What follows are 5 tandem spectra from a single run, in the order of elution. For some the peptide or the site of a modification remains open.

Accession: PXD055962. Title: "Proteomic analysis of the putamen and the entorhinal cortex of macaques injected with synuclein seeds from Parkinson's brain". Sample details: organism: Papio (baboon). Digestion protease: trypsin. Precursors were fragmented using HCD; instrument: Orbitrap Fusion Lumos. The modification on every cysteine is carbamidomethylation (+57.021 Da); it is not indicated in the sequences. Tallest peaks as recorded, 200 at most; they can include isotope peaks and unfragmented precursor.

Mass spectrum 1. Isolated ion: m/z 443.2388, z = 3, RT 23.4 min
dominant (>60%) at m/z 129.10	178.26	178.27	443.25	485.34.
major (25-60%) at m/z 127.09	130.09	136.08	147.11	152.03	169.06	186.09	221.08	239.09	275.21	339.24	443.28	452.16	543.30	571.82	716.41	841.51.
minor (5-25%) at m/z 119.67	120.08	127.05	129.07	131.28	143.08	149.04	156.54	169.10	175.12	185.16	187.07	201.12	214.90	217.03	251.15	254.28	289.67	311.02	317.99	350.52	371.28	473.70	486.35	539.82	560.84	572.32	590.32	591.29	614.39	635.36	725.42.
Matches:
  GQGPM(ox)VQEPLKK - 0.99
Assignments:
* 129.10 = y1-H2O
* 130.09 = y1-NH3
* 147.11 = y1
* 169.06 = b2-NH3
* 186.09 = b2
* 275.21 = y2
* 339.24 = internal-PLK
* 485.34 = y4
* 486.35 = y4+i
* 539.82 = y10-CH4SO^2
* 543.30 = y9^2
* 571.82 = y10^2
* 572.32 = y10^2+i
* 614.39 = y5
* 725.42 = y6-NH3
* 841.51 = y7

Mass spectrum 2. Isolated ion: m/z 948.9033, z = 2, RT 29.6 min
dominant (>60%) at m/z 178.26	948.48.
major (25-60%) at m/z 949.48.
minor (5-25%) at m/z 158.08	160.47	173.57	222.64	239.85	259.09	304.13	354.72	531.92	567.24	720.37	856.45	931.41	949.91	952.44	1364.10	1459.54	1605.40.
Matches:
  AVEEEEEETANVGM(ox)SEK - 0.60
Assignments:
* 567.24 = y5
* 952.44 = y9

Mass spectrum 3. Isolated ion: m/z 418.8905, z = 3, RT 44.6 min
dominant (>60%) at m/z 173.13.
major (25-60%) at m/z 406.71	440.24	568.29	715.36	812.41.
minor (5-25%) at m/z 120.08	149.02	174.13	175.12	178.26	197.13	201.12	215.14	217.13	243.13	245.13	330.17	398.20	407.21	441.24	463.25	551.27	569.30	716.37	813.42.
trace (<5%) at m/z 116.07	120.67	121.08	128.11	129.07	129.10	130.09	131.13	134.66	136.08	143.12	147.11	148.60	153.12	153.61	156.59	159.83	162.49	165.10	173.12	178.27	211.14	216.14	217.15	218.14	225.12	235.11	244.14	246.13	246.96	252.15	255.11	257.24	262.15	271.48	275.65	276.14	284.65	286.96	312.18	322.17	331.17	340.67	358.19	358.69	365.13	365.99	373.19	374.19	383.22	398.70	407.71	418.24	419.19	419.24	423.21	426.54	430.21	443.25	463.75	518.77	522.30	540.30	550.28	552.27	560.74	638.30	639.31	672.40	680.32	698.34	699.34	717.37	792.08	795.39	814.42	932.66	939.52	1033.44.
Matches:
  SLELPFQGAHR - 0.99
Assignments:
* 120.08 = imm F
* 121.08 = imm F+i
* 129.07 = internal-GA
* 156.59 = y2^2
* 173.13 = a2
* 174.13 = a2+i
* 175.12 = y1
* 201.12 = b2
* 211.14 = internal-LP
* 215.14 = internal-LE-CO
* 216.14 = internal-LE-CO+i
* 217.13 = internal-PF-CO
* 218.14 = internal-PF-CO+i
* 225.12 = internal-LE-H2O
* 243.13 = internal-LE
* 244.14 = internal-LE+i
* 245.13 = internal-PF
* 246.13 = internal-PF+i
* 276.14 = y5-NH3^2
* 284.65 = y5^2
* 312.18 = y2
* 330.17 = b3
* 331.17 = b3+i
* 358.19 = y6^2
* 358.69 = y6^2+i
* 373.19 = internal-PFQ
* 374.19 = internal-PFQ+i
* 383.22 = y3
* 398.20 = y7-NH3^2
* 398.70 = y7-NH3^2+i
* 406.71 = y7^2
* 407.21 = y7^2+i
* 407.71 = y7^2+2i
* 423.21 = y4-NH3
* 430.21 = internal-PFQG
* 440.24 = y4
* 441.24 = y4+i
* 443.25 = b4
* 463.25 = y8^2
* 463.75 = y8^2+i
* 518.77 = y9-H2O^2
* 522.30 = b5-H2O
* 540.30 = b5
* 551.27 = y5-NH3
* 552.27 = y5-NH3+i
* 568.29 = y5
* 569.30 = y5+i
* 638.30 = internal-PFQGAH
* 698.34 = y6-NH3
* 699.34 = y6-NH3+i
* 715.36 = y6
* 716.37 = y6+i
* 717.37 = y6+2i
* 795.39 = y7-NH3
* 812.41 = y7
* 813.42 = y7+i
* 814.42 = y7+2i

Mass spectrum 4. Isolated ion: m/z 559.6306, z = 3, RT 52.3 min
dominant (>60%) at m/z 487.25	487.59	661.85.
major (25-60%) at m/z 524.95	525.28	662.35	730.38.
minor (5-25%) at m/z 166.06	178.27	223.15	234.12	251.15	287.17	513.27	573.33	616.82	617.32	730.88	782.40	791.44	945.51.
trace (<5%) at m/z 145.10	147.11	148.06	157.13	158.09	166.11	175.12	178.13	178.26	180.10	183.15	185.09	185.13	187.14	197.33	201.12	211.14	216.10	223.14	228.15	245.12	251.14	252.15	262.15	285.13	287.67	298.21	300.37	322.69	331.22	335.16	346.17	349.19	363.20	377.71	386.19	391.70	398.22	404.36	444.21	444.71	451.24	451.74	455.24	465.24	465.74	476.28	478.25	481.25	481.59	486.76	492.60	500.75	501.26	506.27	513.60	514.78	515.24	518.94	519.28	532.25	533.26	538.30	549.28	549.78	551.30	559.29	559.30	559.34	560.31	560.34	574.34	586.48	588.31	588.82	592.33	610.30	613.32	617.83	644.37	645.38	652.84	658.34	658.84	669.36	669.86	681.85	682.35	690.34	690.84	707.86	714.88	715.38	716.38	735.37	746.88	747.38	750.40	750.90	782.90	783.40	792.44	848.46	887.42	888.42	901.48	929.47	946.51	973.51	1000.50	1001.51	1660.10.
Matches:
  IALM(ox)PLFQAETDRR - 0.90
Assignments:
* 157.13 = a2
* 158.09 = y1-NH3
* 166.11 = y2^2
* 175.12 = y1
* 185.13 = b2
* 298.21 = b3
* 331.22 = y2
* 538.30 = prec-CH4SO^3
* 616.82 = y10^2
* 617.32 = y10^2+i
* 617.83 = y10^2+2i
* 658.34 = y11-CH4SO^2
* 658.84 = y11-CH4SO^2+i
* 690.34 = y11^2
* 690.84 = y11^2+i
* 714.88 = y12-CH4SO^2
* 715.38 = y12-CH4SO^2+i
* 746.88 = y12^2
* 747.38 = y12^2+i
* 750.40 = y13-CH4SO^2
* 750.90 = y13-CH4SO^2+i
* 782.40 = y13^2
* 782.90 = y13^2+i
* 783.40 = y13^2+2i

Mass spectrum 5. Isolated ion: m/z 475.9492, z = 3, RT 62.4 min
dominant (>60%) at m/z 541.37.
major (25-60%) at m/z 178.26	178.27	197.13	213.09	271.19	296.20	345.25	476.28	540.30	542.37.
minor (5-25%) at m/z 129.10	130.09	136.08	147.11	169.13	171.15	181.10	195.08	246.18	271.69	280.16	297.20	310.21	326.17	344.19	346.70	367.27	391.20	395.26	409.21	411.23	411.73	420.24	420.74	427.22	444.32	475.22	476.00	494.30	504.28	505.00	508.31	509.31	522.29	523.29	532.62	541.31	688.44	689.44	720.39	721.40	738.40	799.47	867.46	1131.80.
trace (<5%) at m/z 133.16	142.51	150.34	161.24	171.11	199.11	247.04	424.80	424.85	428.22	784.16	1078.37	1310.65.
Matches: none found